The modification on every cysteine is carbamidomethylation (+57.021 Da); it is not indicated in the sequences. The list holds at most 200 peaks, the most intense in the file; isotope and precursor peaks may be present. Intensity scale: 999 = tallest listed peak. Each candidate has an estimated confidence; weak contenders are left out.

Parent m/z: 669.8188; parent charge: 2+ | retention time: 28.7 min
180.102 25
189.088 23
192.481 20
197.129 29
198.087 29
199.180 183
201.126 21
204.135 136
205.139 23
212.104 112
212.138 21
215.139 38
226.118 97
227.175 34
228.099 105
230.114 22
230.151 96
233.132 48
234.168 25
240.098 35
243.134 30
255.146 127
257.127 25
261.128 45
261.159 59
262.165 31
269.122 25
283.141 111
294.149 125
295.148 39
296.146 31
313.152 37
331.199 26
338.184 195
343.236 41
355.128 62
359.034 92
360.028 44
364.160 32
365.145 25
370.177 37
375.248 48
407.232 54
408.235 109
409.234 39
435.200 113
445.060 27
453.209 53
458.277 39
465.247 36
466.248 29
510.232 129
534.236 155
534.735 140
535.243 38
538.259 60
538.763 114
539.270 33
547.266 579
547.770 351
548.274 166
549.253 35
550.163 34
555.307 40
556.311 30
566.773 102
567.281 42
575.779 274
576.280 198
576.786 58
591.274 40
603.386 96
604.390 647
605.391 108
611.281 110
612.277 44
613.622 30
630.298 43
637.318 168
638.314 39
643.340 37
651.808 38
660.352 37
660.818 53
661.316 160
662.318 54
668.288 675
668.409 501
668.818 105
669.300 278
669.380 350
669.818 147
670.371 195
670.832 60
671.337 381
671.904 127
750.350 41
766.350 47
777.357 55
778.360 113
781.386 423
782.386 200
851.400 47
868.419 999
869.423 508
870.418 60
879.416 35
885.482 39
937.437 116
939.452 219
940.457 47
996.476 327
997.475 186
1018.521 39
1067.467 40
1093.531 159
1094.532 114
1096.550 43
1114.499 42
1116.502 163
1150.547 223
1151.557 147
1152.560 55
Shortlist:
1) STGPGASLGTGYDR - 98%
Modifications: none; Calculated mass: 1337.6212 Da; Precursor error: +1.4 ppm; Explained intensity: 46%; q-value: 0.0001; From protein: Claudin-3 (CLDN3, O15551); Protein's organism: Homo sapiens; Measured neutral mass: 1337.623 Da; Order taken from the database: S1-T2, L8-G9, Y12-R14
What each peak is: 189.088 (b2); 201.126 (internal-SL); 212.104 (internal-GPG); 226.118 (internal-PGA); 228.099 (b3-H2O); 283.141 (internal-GPGA); 313.152 (internal-TGPG); 435.200 (y3-H2O); 453.209 (y3); 510.232 (y4); 538.259 (y11-H2O++); 547.266 (y11++); 547.770 (y11++ isotope); 548.274 (y11++ 2nd isotope); 566.773 (y12-H2O++); 575.779 (y12++); 576.280 (y12++ isotope); 576.786 (y12++ 2nd isotope); 611.281 (y5); 660.818 (parent-H2O++); 669.818 (parent++); 781.386 (y7); 782.386 (y7 isotope); 851.400 (y8-NH3); 868.419 (y8); 869.423 (y8 isotope); 870.418 (y8 2nd isotope); 939.452 (y9); 940.457 (y9 isotope); 996.476 (y10); 997.475 (y10 isotope); 1093.531 (y11); 1094.532 (y11 isotope); 1150.547 (y12); 1151.557 (y12 isotope); 1152.560 (y12 2nd isotope)

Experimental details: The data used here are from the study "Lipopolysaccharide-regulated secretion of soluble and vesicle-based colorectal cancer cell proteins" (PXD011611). In terms of species, the sample is from Homo sapiens. Sample conditions: health: colorectal cancer. Digestion was done with trypsin. The instrument was Q Exactive, and the fragmentation method was HCD.